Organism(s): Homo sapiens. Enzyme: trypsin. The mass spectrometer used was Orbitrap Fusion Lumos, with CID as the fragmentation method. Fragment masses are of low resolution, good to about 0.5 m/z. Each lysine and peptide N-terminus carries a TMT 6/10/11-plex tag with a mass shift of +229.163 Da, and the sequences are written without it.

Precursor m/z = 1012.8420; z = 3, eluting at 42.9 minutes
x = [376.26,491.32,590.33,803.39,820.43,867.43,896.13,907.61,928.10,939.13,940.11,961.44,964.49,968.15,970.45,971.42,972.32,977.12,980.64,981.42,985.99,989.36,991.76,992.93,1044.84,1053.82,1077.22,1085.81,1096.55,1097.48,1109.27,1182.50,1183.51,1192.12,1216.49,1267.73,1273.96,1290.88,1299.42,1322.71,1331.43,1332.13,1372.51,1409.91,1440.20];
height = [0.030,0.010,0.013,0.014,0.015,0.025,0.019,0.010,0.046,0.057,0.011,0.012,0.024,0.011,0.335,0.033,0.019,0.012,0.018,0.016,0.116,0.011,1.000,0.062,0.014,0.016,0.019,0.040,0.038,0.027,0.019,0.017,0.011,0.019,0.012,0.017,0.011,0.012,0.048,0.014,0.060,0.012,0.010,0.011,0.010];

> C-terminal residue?
The residue is lysine (K).

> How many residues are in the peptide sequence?
Residue count: 21.

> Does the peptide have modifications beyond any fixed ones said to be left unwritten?
Yes, the following: oxidation on M4 and oxidation on M13.

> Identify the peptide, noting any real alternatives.
YLVM[+15.9949]DEADRILNM[+15.9949]DFETEVDK [99%]

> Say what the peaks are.
376.26 y(1), 867.43 b(5), 928.10 y(13)++, 985.99 y(14)++, 1085.81 y(16)++, 1096.55 y(7), 1097.48 y(7) iso1, 1331.43 b(20)++